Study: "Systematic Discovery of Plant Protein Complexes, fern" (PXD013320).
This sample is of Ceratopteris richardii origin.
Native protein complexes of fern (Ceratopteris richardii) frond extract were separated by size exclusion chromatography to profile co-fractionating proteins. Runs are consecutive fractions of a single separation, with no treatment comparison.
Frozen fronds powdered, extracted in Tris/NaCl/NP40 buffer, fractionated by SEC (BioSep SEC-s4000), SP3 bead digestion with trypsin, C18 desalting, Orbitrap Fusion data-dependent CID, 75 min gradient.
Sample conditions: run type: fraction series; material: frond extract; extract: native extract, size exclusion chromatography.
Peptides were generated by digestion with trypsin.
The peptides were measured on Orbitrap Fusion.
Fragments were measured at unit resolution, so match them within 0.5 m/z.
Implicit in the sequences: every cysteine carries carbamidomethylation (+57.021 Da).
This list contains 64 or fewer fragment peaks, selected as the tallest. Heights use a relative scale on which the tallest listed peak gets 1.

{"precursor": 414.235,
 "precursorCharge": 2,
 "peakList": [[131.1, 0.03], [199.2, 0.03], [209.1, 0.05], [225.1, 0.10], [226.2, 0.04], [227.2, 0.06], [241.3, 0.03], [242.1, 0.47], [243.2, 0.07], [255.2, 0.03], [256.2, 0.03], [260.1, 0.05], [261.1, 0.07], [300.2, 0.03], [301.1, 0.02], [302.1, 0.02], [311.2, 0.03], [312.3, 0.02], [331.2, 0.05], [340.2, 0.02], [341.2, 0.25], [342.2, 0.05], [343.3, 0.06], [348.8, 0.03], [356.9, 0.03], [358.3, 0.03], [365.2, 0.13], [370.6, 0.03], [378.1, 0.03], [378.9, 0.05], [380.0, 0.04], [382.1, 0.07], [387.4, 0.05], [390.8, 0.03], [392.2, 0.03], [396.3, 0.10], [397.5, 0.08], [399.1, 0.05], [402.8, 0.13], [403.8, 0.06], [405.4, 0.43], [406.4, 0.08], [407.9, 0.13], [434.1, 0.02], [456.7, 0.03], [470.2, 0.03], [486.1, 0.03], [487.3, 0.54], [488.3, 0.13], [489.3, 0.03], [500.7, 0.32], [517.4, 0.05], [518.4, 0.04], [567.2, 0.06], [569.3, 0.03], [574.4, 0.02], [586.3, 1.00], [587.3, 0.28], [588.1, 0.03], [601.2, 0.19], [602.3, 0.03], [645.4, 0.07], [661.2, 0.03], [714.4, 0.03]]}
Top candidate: LQVPENK
ID confidence: 90%
Modified residues: none; Calculated monoisotopic mass: 826.4549 Da; Explained intensity: 54%; Cleavages seen: 4 of 6; Source protein: 50S ribosomal protein L19, chloroplastic (KP509_24G049700, A0A8T2RV87); Position in protein: 159-165; Taxon: Ceratopteris richardii; Stretches of unproven order: P4-E5, N6-K7
Marked peaks:
225.1  b(2)-NH3
242.1  b(2)
261.1  y(2)
341.2  b(3)
405.4  p-H2O++
470.2  y(4)-NH3
487.3  y(4)
488.3  y(4) iso1
567.2  b(5)
586.3  y(5)
587.3  y(5) iso1
714.4  y(6)